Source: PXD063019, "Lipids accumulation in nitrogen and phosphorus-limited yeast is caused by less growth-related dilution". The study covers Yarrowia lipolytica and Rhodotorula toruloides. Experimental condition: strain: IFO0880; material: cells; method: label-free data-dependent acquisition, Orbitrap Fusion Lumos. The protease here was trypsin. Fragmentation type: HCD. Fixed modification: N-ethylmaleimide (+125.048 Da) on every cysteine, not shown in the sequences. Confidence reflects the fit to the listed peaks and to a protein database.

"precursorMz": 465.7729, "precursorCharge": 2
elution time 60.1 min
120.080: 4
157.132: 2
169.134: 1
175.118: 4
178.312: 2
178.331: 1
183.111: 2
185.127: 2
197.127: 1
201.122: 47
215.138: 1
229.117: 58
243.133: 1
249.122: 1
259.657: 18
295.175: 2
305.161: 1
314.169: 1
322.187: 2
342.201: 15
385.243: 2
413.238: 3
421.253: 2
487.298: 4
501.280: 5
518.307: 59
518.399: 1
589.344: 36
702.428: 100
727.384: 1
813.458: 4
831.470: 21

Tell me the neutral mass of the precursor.
Using (m/z − 1.00728) × 2, the mass is 929.531 Da.

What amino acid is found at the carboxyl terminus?
Arginine (R)

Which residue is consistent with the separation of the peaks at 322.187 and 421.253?
Delta = 99.066; match: valine (V) (residue mass 99.068).

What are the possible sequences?
VELAPVFR [almost certain]

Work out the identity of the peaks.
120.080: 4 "immonium F"
157.132: 2 "int(LA-CO)"
169.134: 1 "int(PV-CO)"
175.118: 4 "y1"
178.312: 2 "?"
178.331: 1 "?"
183.111: 2 "?"
185.127: 2 "int(LA)"
197.127: 1 "int(PV)"
201.122: 47 "a2"
215.138: 1 "int(EL-CO)"
229.117: 58 "b2"
243.133: 1 "int(EL)"
249.122: 1 "?"
259.657: 18 "y4++"
295.175: 2 "y5++"
305.161: 1 "y2-NH3"
314.169: 1 "int(ELA)"
322.187: 2 "y2"
342.201: 15 "b3"
385.243: 2 "a4"
413.238: 3 "b4"
421.253: 2 "y3"
487.298: 4 "?"
501.280: 5 "y4-NH3"
518.307: 59 "y4"
518.399: 1 "?"
589.344: 36 "y5"
702.428: 100 "y6"
727.384: 1 "?"
813.458: 4 "y7-H2O"
831.470: 21 "y7"